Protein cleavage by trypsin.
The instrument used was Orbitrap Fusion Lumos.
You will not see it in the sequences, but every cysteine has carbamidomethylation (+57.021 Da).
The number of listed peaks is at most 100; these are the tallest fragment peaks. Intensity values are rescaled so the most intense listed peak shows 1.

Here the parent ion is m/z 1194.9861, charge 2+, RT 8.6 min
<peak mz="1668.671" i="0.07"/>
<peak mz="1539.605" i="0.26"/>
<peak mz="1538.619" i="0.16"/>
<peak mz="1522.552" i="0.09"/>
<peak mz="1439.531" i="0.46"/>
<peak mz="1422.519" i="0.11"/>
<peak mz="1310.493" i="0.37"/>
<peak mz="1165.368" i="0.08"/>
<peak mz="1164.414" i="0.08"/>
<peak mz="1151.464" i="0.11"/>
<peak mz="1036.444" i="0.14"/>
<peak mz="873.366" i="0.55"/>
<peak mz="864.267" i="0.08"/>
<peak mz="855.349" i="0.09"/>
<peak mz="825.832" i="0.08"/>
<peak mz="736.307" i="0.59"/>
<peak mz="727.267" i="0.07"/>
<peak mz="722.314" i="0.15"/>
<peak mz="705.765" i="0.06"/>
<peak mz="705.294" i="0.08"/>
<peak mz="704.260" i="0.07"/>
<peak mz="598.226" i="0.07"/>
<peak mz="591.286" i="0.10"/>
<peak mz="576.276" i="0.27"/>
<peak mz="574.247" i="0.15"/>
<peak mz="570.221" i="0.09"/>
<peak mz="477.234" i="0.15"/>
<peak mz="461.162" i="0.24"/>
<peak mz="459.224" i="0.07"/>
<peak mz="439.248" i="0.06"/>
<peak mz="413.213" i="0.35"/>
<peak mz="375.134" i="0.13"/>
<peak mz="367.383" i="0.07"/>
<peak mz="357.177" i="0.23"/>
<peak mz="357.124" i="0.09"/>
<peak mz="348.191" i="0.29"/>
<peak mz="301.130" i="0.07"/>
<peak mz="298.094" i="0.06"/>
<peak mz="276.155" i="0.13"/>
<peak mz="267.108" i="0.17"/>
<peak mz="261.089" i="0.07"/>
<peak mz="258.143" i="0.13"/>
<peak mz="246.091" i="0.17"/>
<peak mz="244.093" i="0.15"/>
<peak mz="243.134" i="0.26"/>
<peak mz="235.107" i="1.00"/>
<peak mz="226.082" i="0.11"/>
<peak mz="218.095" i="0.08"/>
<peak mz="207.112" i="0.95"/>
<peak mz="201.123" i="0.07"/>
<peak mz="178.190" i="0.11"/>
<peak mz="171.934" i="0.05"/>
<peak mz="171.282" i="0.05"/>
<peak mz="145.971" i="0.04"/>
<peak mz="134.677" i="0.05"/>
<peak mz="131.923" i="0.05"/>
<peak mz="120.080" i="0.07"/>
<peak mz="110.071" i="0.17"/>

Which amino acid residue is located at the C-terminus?
That is lysine (K).

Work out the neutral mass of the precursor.
2387.958 Da, i.e. (m/z − 1.00728) × 2.

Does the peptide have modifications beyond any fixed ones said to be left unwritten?
No modifications to list.

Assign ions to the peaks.
imm H (110.071), imm F (120.080), a2 (207.112), NM-CO internal (218.095), EN-H2O internal (226.082), b2 (235.107), LE internal (243.134), EN internal (244.093), NM internal (246.091), y2-H2O (258.143), ME internal (261.089), HE internal (267.108), y2 (276.155), HC internal (298.094), YH internal (301.130), b3 (348.191), ENM-H2O internal (357.124), LEN internal (357.177), ENM internal (375.134), y3 (413.213), b4-H2O (459.224), YHC internal (461.162), b4 (477.234), b5-NH3 (574.247), y4 (576.276), b5 (591.286), b6-NH3 (705.294), b6 (722.314), y5 (736.307), y6-H2O (855.349), y6 (873.366), y17 2+ (1151.464), y9 (1310.493), y10-NH3 (1422.519), y10 (1439.531), y11 (1538.619)

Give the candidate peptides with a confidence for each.
SFLENMEVECNYHCYHEK (99%)

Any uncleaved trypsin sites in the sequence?
No site was missed.

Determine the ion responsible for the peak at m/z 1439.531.
That peak, m/z 1439.531, is y10: the last 10 residues (ECNYHCYHEK), charge 1+.

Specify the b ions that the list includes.
b2, b3, b4, b5 and b6.